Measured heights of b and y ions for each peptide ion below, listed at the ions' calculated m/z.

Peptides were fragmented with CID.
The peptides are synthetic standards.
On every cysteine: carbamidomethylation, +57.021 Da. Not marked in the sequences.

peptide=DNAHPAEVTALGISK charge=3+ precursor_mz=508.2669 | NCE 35
147.113 = 3 (y(1)), 174.118 = 1 (y(3) 2+), 230.077 = 8 (b(2)), 234.145 = 7 (y(2)), 259.171 = 4 (y(5) 2+),
268.117 = 1 (b(5) 2+), 294.689 = 7 (y(6) 2+), 301.114 = 4 (b(3)), 303.635 = 3 (b(6) 2+), 345.213 = 42 (y(7) 2+),
347.229 = 11 (y(3)), 368.156 = 11 (b(7) 2+), 394.747 = 27 (y(8) 2+), 404.250 = 100 (y(4)), 417.691 = 57 (b(8) 2+),
438.173 = 10 (b(4)), 459.269 = 37 (y(9) 2+), 468.215 = 80 (b(9) 2+), 494.787 = 80 (y(10) 2+), 517.334 = 66 (y(5)),
535.226 = 2 (b(5)), 543.314 = 15 (y(11) 2+), 560.275 = 79 (b(11) 2+), 588.372 = 73 (y(6)), 588.786 = 73 (b(12) 2+),
606.263 = 10 (b(6)), 611.843 = 21 (y(12) 2+), 645.328 = 22 (b(13) 2+), 647.362 = 46 (y(13) 2+), 688.844 = 16 (b(14) 2+),
689.419 = 89 (y(7)), 704.383 = 2 (y(14) 2+), 735.306 = 30 (b(7)), 788.488 = 12 (y(8)), 834.374 = 22 (b(8)),
917.530 = 2 (y(9)), 935.422 = 4 (b(9)), 988.567 = 2 (y(10)), 1006.459 = 10 (b(10)), 1085.620 = 1 (y(11)),
1119.543 = 1 (b(11)), 1176.564 = 1 (b(12)), 1222.679 = 1 (y(12))

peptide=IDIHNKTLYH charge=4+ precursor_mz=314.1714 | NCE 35
156.077 = 2 (y(1)), 160.074 = 1 (y(2) 2+), 216.616 = 1 (y(3) 2+), 221.127 = 1 (y(5) 3+), 229.118 = 3 (b(2)),
240.134 = 1 (b(4) 2+), 241.138 = 1 (b(6) 3+), 259.141 = 1 (y(6) 3+), 267.140 = 1 (y(4) 2+), 274.820 = 1 (b(7) 3+),
297.156 = 5 (b(5) 2+), 304.828 = 2 (y(7) 3+), 319.140 = 1 (y(2)), 331.187 = 1 (y(5) 2+), 342.202 = 1 (b(3)),
342.522 = 14 (y(8) 3+), 361.203 = 2 (b(6) 2+), 366.870 = 1 (b(9) 3+), 380.865 = 100 (y(9) 3+), 388.208 = 2 (y(6) 2+),
432.224 = 2 (y(3)), 456.738 = 4 (y(7) 2+), 468.269 = 1 (b(8) 2+), 479.261 = 1 (b(4)), 513.280 = 1 (y(8) 2+),
533.272 = 1 (y(4)), 549.801 = 1 (b(9) 2+), 593.304 = 1 (b(5)), 661.367 = 1 (y(5)), 775.410 = 1 (y(6))

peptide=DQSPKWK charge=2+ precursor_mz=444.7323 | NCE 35
147.113 = 7 (y(1)), 244.093 = 44 (b(2)), 279.674 = 2 (y(4) 2+), 323.190 = 5 (y(5) 2+), 331.125 = 16 (b(3)),
333.192 = 14 (y(2)), 371.680 = 2 (b(6) 2+), 387.219 = 86 (y(6) 2+), 428.178 = 7 (b(4)), 461.287 = 3 (y(3)),
556.273 = 4 (b(5)), 558.340 = 55 (y(4)), 645.372 = 100 (y(5)), 742.352 = 14 (b(6)), 773.430 = 1 (y(6))

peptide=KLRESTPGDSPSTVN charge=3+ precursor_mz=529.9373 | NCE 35
232.129 = 12 (y(2)), 242.186 = 1 (b(2)), 264.169 = 1 (b(4) 2+), 307.685 = 1 (b(5) 2+), 333.177 = 3 (y(3)),
358.208 = 5 (b(6) 2+), 398.287 = 1 (b(3)), 420.209 = 1 (y(4)), 435.246 = 1 (b(8) 2+), 492.759 = 13 (b(9) 2+),
527.330 = 1 (b(4)), 536.275 = 5 (b(10) 2+), 584.801 = 2 (b(11) 2+), 604.294 = 2 (y(6)), 614.362 = 1 (b(5)),
628.318 = 18 (b(12) 2+), 673.813 = 4 (y(13) 2+), 678.841 = 100 (b(13) 2+), 715.410 = 1 (b(6)), 719.321 = 36 (y(7)),
812.462 = 1 (b(7)), 869.484 = 1 (b(8)), 873.395 = 2 (y(9)), 974.443 = 1 (y(10)), 984.511 = 2 (b(9)),
1071.543 = 1 (b(10))

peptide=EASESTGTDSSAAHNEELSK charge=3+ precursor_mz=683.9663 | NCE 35
201.087 = 1 (b(2)), 234.145 = 1 (y(2)), 288.119 = 1 (b(3)), 347.229 = 1 (y(3)), 360.182 = 1 (y(6) 2+),
417.162 = 2 (b(4)), 428.712 = 1 (y(7) 2+), 464.230 = 1 (y(8) 2+), 476.271 = 1 (y(4)), 499.749 = 1 (y(9) 2+),
504.194 = 1 (b(5)), 543.265 = 2 (y(10) 2+), 605.241 = 3 (b(6)), 605.314 = 3 (y(5)), 644.294 = 15 (y(12) 2+),
666.271 = 93 (b(14) 2+), 694.818 = 8 (y(13) 2+), 719.357 = 1 (y(6)), 723.292 = 64 (b(15) 2+), 723.329 = 64 (y(14) 2+),
763.310 = 1 (b(8)), 773.853 = 50 (y(15) 2+), 817.369 = 100 (y(16) 2+), 878.337 = 1 (b(9)), 881.890 = 7 (y(17) 2+),
925.406 = 21 (y(18) 2+), 927.453 = 1 (y(8)), 952.393 = 1 (b(19) 2+), 965.369 = 1 (b(10)), 998.490 = 1 (y(9)),
1172.554 = 1 (y(11))

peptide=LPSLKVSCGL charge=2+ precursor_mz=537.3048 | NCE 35
189.123 = 2 (y(2)), 211.144 = 6 (b(2)), 270.181 = 1 (b(5) 2+), 298.176 = 7 (b(3)), 319.715 = 1 (b(6) 2+),
332.178 = 1 (y(6) 2+), 349.154 = 5 (y(3)), 363.231 = 1 (b(7) 2+), 388.720 = 1 (y(7) 2+), 411.260 = 3 (b(4)),
432.236 = 1 (y(8) 2+), 436.186 = 4 (y(4)), 443.247 = 2 (b(8) 2+), 471.758 = 8 (b(9) 2+), 480.763 = 100 (y(9) 2+),
539.355 = 1 (b(5)), 638.424 = 3 (b(6)), 663.349 = 10 (y(6)), 725.456 = 3 (b(7)), 776.433 = 5 (y(7)),
863.466 = 24 (y(8)), 885.486 = 3 (b(8)), 942.508 = 2 (b(9)), 960.518 = 5 (y(9))